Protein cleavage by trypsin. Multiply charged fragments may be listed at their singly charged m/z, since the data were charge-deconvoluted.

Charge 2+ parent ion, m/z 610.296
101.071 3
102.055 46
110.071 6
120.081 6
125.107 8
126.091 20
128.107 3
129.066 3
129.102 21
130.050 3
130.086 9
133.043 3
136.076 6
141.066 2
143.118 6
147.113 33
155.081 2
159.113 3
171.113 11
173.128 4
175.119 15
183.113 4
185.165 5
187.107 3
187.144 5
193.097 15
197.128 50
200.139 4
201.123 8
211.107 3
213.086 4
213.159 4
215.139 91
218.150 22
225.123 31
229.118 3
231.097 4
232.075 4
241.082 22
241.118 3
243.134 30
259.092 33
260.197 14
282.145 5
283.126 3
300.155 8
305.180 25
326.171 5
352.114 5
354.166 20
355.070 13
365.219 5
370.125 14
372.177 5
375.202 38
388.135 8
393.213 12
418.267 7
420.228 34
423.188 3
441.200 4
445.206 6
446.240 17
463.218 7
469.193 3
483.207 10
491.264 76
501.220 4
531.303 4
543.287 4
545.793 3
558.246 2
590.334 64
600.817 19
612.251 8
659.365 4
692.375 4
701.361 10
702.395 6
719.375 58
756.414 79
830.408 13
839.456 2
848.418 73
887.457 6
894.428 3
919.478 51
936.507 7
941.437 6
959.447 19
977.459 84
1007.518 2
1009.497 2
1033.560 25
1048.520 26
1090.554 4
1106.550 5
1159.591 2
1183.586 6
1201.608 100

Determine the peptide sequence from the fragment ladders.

The precursor ion (m/z 610.296, charge 2+) has a neutral mass of 1218.577 Da.

We read the y series from the C-terminus, starting from water plus a proton (19.018):
y1 147.113: +128.095 = K
y2 260.197: +113.084 = L/I
y3 420.228: +160.031 = C(+57.02)
y4 491.264: +71.036 = A
y5 590.334: +99.070 = V
y6 719.375: +129.041 = E
y7 848.418: +129.043 = E
y8 977.459: +129.041 = E
y9 1090.554: +113.095 = L/I
From: last y ion; to: whole peptide (MH+); difference: 129.03 = E

With a proton (1.007) as the starting point, the b ladder from the N-terminus reads:
b2 243.134: +242.127 = a gap that may be E + L/I, or K + N (this step gives no order)
b3 372.177: +129.043 = E
b4 501.220: +129.043 = E

The peptide in the match is ELEEEVAC[+57.0215]LK, at 1218.580 Da by calculation. The steps do not tell L from I, so the letters chosen there are not shown by the ladders.

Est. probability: 0.99
Peak assignments:
mz,ion
147.113,y1
260.197,y2
420.228,y3
491.264,y4
590.334,y5
719.375,y6
848.418,y7
977.459,y8
1090.554,y9
243.134,b2
372.177,b3
501.220,b4
129.102,y1-H2O
130.086,y1-NH3
701.361,y6-H2O
830.408,y7-H2O
959.447,y8-H2O
225.123,b2-H2O
354.166,b3-H2O
483.207,b4-H2O
612.251,b5-H2O
102.055,a1
215.139,a2
143.118,internal-VA-CO
171.113,internal-VA
201.123,internal-EV-CO
211.107,internal-EV-H2O
229.118,internal-EV
231.097,internal-EE-CO
232.075,internal-AC[+57.0215]
241.082,internal-EE-H2O
259.092,internal-EE
282.145,internal-EVA-H2O
300.155,internal-EVA
370.125,internal-EEE-H2O
388.135,internal-EEE
133.043,imm(C(cam))